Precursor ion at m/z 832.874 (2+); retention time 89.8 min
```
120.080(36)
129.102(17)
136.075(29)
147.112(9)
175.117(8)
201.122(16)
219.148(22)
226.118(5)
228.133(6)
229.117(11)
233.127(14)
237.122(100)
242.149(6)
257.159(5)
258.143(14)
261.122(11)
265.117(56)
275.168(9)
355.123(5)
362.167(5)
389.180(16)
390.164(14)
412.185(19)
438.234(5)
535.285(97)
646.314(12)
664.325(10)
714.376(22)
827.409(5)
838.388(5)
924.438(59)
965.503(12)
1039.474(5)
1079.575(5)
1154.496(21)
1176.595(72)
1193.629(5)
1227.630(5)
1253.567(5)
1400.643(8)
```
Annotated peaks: 120.08 (F immonium) | 129.10 (y1-H2O) | 136.08 (Y immonium) | 147.11 (y1) | 233.13 (int(PY-CO)) | 237.12 (a2) | 257.16 (y2-H2O) | 258.14 (y2-NH3) | 261.12 (int(PY)) | 265.12 (b2) | 275.17 (y2) | 362.17 (int(FVD)) | 389.18 (int(PYQ)) | 390.16 (int(PYE)) | 412.19 (b3) | 438.23 (y3) | 535.29 (y4) | 646.31 (y5-H2O) | 664.33 (y5) | 924.44 (y7) | 1039.47 (y8) | 1154.50 (y9) | 1253.57 (y10) | 1400.64 (y11)
Sequence: TYFVDDPYEPYQK (99%)
Matched intensity: 73% | Cleavages seen: 10 of 12 | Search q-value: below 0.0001 | Organism: Mytilus edulis | Observed mass: 1663.733 Da

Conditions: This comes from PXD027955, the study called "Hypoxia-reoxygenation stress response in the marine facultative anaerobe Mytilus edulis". Source species: Mytilus edulis. Sample details: material: digestive gland mitochondria; extract: phosphoprotein enrichment; treatment: hypoxia-reoxygenation (10 min anoxia, 15 min reoxygenation). Digestion of the proteins employed trypsin. The mass spectrometer used for acquisition was Q Exactive.